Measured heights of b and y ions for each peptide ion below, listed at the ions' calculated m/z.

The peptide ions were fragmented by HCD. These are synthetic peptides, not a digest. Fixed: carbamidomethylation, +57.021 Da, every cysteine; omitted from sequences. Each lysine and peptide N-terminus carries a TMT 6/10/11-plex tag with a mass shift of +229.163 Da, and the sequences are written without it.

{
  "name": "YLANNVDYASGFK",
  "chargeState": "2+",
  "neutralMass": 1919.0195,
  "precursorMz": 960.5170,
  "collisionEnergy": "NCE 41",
  "mz_values": [376.276, 393.234, 506.318, 523.344, 577.355, 580.366, 667.398, 691.398, 738.435, 805.441, 901.498, 904.509, 1016.525, 1019.536, 1115.593, 1182.599, 1229.636, 1253.636],
  "intensity_values": [39, 100, 46, 12, 24, 19, 19, 17, 11, 17, 13, 4, 6, 14, 2, 2, 1, 1],
  "ion": ["y1", "b1", "b2", "y2", "b3", "y3", "y4", "b4", "y5", "b5", "y6", "b6", "y7", "b7", "y8", "b8", "y9", "b9"]
}

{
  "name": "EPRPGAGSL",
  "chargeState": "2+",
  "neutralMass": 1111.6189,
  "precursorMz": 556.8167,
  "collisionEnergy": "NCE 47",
  "mz_values": [132.102, 219.134, 276.155, 359.213, 383.724, 404.214, 419.243, 447.753, 456.266, 491.269, 501.267, 612.367, 657.368, 754.421],
  "intensity_values": [25, 24, 4, 100, 3, 5, 2, 4, 9, 7, 67, 3, 3, 94],
  "ion": ["y1", "y2", "y3", "b1", "b5(2+)", "y5", "b6(2+)", "b7(2+)", "b2", "b8(2+)", "y6", "b3", "y7", "y8"]
}

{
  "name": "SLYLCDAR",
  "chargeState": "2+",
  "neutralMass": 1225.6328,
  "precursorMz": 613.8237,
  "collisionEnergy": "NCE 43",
  "mz_values": [175.119, 246.156, 317.202, 361.183, 430.286, 521.214, 593.350, 634.298, 706.434, 866.464, 910.445, 981.491],
  "intensity_values": [32, 100, 23, 4, 29, 2, 37, 2, 11, 3, 3, 10],
  "ion": ["y1", "y2", "b1", "y3", "b2", "y4", "b3", "y5", "b4", "b5", "y7", "b6"]
}

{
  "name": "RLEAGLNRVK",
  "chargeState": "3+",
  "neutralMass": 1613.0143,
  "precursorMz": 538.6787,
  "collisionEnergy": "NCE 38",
  "mz_values": [314.703, 316.226, 373.248, 376.276, 378.732, 386.271, 435.274, 475.344, 492.295, 493.819, 499.355, 558.340, 570.346, 614.882, 619.880, 628.398, 699.435, 745.488, 756.457, 869.541],
  "intensity_values": [4, 9, 4, 100, 3, 22, 4, 49, 9, 57, 6, 9, 42, 42, 13, 21, 7, 4, 4, 4],
  "ion": ["b3(2+)", "y3(2+)", "y4(2+)", "y1", "b5(2+)", "b1", "b6(2+)", "y2", "b7(2+)", "y7(2+)", "b2", "y8(2+)", "b8(2+)", "y9(2+)", "b9(2+)", "b3", "b4", "y4", "b5", "b6"]
}

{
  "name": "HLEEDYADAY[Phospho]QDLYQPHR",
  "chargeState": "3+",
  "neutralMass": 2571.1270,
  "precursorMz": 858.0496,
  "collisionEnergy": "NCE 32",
  "mz_values": [175.119, 305.182, 312.178, 350.680, 367.229, 369.703, 407.222, 409.231, 427.216, 480.313, 508.748, 528.765, 537.289, 544.267, 601.780, 609.356, 637.299, 650.280, 685.798, 700.353, 738.398, 743.312, 758.813, 778.830, 813.437, 822.843, 853.425, 880.356, 928.464, 936.898, 1016.489, 1056.522, 1087.526, 1202.553, 1273.590, 1299.552, 1370.589, 1485.616, 1516.620, 1556.653, 1759.705],
  "intensity_values": [22, 5, 6, 1, 10, 5, 2, 100, 52, 10, 18, 1, 29, 9, 65, 12, 14, 2, 3, 32, 9, 2, 10, 1, 20, 3, 42, 27, 24, 3, 16, 17, 17, 20, 11, 8, 4, 5, 4, 1, 1],
  "ion": ["y1", "b3(2+)", "y2", "y5(2+)", "b1", "b4(2+)", "y6(2+)", "y3", "b5(2+)", "b2", "b6(2+)", "y8(2+)", "y4", "b7(2+)", "b8(2+)", "b3", "b9(2+)", "y9(2+)", "y10(2+)", "y5", "b4", "y11(2+)", "b10(2+)", "y12(2+)", "y6", "b11(2+)", "b5", "b12(2+)", "y7", "b13(2+)", "b6", "y8", "b7", "b8", "b9", "y9", "y10", "y11", "b10", "y12", "b12"]
}

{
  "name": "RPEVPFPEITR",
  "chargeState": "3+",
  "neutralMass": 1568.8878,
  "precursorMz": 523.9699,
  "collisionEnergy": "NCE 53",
  "mz_values": [175.119, 193.639, 242.166, 276.167, 306.687, 356.221, 386.271, 389.251, 404.748, 478.282, 483.324, 518.293, 526.808, 591.329, 612.367, 615.346, 711.435, 762.414, 859.467, 955.556],
  "intensity_values": [62, 12, 8, 11, 100, 19, 23, 23, 35, 13, 6, 12, 2, 2, 26, 28, 5, 4, 6, 3],
  "ion": ["y1", "b1(2+)", "b2(2+)", "y2", "b3(2+)", "b4(2+)", "b1", "y3", "b5(2+)", "b6(2+)", "b2", "y4", "b7(2+)", "b8(2+)", "b3", "y5", "b4", "y6", "y7", "b6"]
}

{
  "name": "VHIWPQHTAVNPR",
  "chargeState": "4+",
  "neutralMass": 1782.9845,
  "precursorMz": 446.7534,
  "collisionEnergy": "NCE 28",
  "mz_values": [175.119, 233.652, 272.172, 290.194, 329.188, 329.239, 340.518, 376.549, 383.234, 386.215, 397.717, 410.231, 431.760, 433.910, 461.746, 466.298, 485.283, 495.790, 510.273, 556.320, 564.319, 579.382, 603.312, 657.368, 765.461, 794.427, 922.485, 990.572, 1019.538],
  "intensity_values": [3, 18, 14, 8, 2, 21, 2, 10, 24, 13, 15, 11, 9, 3, 3, 100, 28, 16, 49, 38, 4, 36, 18, 25, 9, 12, 2, 2, 1],
  "ion": ["y1", "b2(2+)", "y2", "b3(2+)", "y6(2+)", "b1", "y9(3+)", "b7(3+)", "b4(2+)", "y3", "y7(2+)", "b8(3+)", "b5(2+)", "b9(3+)", "y8(2+)", "b2", "y4", "b6(2+)", "y9(2+)", "y5", "b7(2+)", "b3", "y10(2+)", "y6", "b4", "y7", "y8", "b6", "y9"]
}

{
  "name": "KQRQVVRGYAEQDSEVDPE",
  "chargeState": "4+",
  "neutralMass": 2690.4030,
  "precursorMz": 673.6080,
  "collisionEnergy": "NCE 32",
  "mz_values": [148.060, 245.113, 360.140, 436.298, 592.021, 634.707, 673.050, 677.446, 702.060, 745.075, 778.097, 816.440, 1117.108],
  "intensity_values": [7, 74, 9, 1, 4, 2, 26, 1, 7, 39, 11, 100, 3],
  "ion": ["y1", "y2", "y3", "b3(2+)", "b11(3+)", "b12(3+)", "b13(3+)", "b7(2+)", "b14(3+)", "b15(3+)", "b16(3+)", "b17(3+)", "b15(2+)"]
}